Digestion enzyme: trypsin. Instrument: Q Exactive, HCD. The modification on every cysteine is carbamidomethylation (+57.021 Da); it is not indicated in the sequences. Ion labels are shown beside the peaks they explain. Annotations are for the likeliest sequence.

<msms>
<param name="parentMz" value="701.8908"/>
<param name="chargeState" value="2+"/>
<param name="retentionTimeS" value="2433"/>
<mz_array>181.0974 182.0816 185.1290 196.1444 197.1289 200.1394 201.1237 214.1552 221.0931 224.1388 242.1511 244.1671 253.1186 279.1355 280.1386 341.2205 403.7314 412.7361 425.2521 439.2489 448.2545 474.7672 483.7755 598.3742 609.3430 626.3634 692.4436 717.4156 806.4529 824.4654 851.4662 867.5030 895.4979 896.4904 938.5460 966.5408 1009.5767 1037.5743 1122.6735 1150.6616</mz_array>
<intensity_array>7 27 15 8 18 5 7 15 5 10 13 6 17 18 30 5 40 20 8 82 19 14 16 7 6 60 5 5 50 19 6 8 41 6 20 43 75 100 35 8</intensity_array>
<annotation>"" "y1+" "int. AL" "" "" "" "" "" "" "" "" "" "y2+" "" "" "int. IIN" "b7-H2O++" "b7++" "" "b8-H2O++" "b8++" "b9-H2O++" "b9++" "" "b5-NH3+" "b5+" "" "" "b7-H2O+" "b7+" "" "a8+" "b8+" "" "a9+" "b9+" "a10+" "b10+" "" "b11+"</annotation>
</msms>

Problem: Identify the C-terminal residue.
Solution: It is tyrosine (Y).

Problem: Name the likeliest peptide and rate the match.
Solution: RIINEPTAAALAY 90%; alternatively RLLNEPTAAAIAY 5%

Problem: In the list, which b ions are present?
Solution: b5, b7, b8, b9, b10 and b11.